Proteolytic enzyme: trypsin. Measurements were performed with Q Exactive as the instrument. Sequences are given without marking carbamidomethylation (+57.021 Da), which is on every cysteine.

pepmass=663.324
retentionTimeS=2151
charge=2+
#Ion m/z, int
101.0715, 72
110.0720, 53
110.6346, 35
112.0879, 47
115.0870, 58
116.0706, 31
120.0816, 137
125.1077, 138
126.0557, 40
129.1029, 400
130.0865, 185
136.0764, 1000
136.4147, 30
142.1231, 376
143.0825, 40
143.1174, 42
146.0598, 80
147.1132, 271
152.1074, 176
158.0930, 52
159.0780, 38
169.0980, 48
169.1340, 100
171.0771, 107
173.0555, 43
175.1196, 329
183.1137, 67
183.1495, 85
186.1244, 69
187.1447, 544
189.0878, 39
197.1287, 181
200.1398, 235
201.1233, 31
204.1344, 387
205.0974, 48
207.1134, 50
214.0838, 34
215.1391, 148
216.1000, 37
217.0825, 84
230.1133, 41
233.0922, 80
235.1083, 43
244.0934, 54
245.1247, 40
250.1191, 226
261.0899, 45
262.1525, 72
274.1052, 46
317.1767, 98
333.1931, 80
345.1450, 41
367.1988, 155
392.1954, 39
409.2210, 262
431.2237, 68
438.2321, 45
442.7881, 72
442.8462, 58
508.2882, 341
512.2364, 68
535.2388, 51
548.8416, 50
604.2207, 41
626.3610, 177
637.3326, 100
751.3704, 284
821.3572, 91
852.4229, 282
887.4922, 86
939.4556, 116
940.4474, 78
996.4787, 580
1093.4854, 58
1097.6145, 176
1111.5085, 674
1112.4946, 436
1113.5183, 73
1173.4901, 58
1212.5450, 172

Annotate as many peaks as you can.
175.1196 [y1 +R], 262.1525 [y2 +S], 409.2210 [y3 +F], 508.2882 [y4 +V], 637.3326 [y5 +E], 751.3704 [y6 +N], 852.4229 [y7 +T], 939.4556 [y8 +S], 996.4787 [y9 +G], 1111.5085 [y10 +D], 1212.5450 [y11 +T], 215.1391 [b2 +LT], 158.0930 [y1-NH3], 245.1247 [y2-NH3], 392.1954 [y3-NH3], 1093.4854 [y10-H2O], 197.1287 [b2-H2O], 187.1447 [a2], 274.1052 [internal TDG], 112.0879 [immonium R-NH3], 120.0816 [immonium F]

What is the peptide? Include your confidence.
LTDGSTNEVFSR
Match probability: 99%